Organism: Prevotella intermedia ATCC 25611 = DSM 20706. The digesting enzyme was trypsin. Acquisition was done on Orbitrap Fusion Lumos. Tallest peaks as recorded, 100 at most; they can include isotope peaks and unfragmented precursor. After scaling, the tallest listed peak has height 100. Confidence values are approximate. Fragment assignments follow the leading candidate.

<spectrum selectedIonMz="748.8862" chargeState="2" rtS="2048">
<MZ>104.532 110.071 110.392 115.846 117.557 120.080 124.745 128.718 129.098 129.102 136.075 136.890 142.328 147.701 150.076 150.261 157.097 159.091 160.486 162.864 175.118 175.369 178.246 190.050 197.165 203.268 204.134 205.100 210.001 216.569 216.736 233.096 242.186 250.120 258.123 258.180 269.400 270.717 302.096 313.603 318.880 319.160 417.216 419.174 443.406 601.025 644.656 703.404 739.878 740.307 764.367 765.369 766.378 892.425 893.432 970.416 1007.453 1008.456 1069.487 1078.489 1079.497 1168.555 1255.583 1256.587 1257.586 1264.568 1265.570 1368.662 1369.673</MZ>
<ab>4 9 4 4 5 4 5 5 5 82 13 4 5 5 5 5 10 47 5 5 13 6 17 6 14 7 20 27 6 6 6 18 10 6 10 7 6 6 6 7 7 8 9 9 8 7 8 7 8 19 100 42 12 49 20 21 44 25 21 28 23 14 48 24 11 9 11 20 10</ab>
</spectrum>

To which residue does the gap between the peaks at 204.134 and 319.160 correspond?
Delta = 115.026; match: aspartate (D) (residue mass 115.027).

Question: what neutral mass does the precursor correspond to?
(m/z − 1.00728) × 2 = 1495.758 Da.

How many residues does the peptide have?
13 residues.

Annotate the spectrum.
204.134 → y2
319.160 → y3
740.307 → y6
970.416 → y8
1069.487 → y9
1168.555 → y10
1255.583 → y11
1368.662 → y12
242.186 → b2
129.102 → y1-H2O
739.878 → parent-H2O^2
302.096 → internal EDG
417.216 → internal SVVM
136.075 → immonium Y
1256.587 → y11 isotope
1257.586 → y11 2nd isotope
1369.673 → y12 isotope

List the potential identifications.
KLSVVMVYEEDGK, probability 99%
Probable co-eluting peptide: TMWADGAPGYQSGR, charge 2, m/z 748.83; its peaks: y1 175.118, b2 233.096, b3 419.174, y7 764.367, y9 892.425, y10 1007.453, y11 1078.489, y12 1264.568